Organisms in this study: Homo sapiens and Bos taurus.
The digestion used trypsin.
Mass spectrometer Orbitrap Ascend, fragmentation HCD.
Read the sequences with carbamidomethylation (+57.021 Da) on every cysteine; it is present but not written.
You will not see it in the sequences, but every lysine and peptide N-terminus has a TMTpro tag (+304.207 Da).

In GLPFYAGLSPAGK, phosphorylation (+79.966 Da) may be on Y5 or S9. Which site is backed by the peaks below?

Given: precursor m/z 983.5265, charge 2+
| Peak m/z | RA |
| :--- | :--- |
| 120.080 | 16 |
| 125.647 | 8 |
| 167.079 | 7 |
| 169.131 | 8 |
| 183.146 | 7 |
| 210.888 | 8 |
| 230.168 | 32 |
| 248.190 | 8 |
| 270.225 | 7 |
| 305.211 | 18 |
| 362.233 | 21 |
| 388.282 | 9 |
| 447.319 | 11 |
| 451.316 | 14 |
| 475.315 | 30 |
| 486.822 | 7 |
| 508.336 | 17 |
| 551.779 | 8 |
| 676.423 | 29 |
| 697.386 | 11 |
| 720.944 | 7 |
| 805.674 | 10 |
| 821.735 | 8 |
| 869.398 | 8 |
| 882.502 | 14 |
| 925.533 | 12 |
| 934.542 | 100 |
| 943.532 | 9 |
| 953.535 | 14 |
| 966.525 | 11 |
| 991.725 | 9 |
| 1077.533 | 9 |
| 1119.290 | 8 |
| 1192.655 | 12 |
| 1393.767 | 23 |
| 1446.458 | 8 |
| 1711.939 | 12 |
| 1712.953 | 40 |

A modification at S9 accounts for b5 at 882.502 and b6 at 953.535, whereas one at Y5 does not. Site: S9. Peptide: GLPFYAGLS[+79.9663]PAGK.

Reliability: high, 99%
Fragment annotation:
mz,ion
120.080,Imm-F
305.211,cleaved tag
362.233,b1
447.319,a2
451.316,y1
475.315,b2
508.336,y2
676.423,y4
697.386,y11-H3PO4 2+
882.502,b5
925.533,a6
934.542,precursor-H3PO4 2+
953.535,b6
1192.655,b9-H3PO4
1393.767,y11-H3PO4